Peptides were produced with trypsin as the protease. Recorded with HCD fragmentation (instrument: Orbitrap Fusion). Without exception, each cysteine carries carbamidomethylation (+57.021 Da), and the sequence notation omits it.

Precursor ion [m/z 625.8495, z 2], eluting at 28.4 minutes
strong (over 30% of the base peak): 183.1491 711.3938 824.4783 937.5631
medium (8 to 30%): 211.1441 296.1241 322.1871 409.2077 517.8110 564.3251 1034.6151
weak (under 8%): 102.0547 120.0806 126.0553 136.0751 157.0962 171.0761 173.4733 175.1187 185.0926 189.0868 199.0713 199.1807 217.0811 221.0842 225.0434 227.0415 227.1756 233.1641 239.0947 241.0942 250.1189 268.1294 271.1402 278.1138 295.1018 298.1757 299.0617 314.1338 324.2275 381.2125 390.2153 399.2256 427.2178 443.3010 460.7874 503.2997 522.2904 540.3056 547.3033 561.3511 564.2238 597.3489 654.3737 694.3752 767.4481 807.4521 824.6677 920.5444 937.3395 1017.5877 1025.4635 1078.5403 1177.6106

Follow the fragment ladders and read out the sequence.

Precursor m/z 625.8495 at 2+ works out to 1249.684 Da neutral mass.

y-ion series, C-terminus onward, starting at 19.018 (water plus a proton):
y1 175.1187: +156.1009 = R
y2 322.1871: +147.0684 = F
y(n) 564.3251: +242.1380 = a gap that may be E + L/I, or K + N (this step gives no order)
y(n) 711.3938: +147.0687 = F
y(n) 824.4783: +113.0845 = L/I
y(n) 937.5631: +113.0848 = L/I
y(n) 1034.6151: +97.0520 = P
Whole peptide (MH+) minus the last y ion: 216.08 = a gap that may be D + T, or E + S (this step gives no order)

b series from the N-terminal end, starting value H+ (1.007):
b2 217.0811: +216.0738 = a gap that may be D + T, or E + S (this step gives no order)
b3 314.1338: +97.0527 = P
b4 427.2178: +113.0840 = L/I
b5 540.3056: +113.0878 = L/I

Sequence with mass gaps: <gap 216.0738>PLLF<gap 242.1380>FR. L = Leu or Ile.

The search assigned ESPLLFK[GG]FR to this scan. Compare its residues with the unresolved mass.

216.0738 Da is ES, whose residues add up to 216.075.
242.1380 Da is K[GG], whose residues add up to 242.138.
The whole peptide comes to 1249.682 Da, against 1249.684 measured.

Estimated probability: 0.99
Ions assigned: 102.0547 a1; 120.0806 immonium F; 157.0962 int(SP-CO); 175.1187 y1; 183.1491 int(PL-CO); 185.0926 int(SP); 189.0868 a2; 199.0713 b2-H2O; 199.1807 int(LL-CO); 211.1441 int(PL); 217.0811 b2; 227.1756 int(LL); 296.1241 b3-H2O; 298.1757 int(SPL); 314.1338 b3; 322.1871 y2; 324.2275 int(PLL); 390.2153 int(FK[GG]); 399.2256 a4; 409.2077 b4-H2O; 427.2178 b4; 503.2997 int(LFK[GG]); 517.8110 y7^2+; 522.2904 b5-H2O; 540.3056 b5; 547.3033 y3-NH3; 564.3251 y3; 711.3938 y4; 807.4521 y5-NH3; 824.4783 y5; 937.5631 y6; 1017.5877 y7-NH3; 1034.6151 y7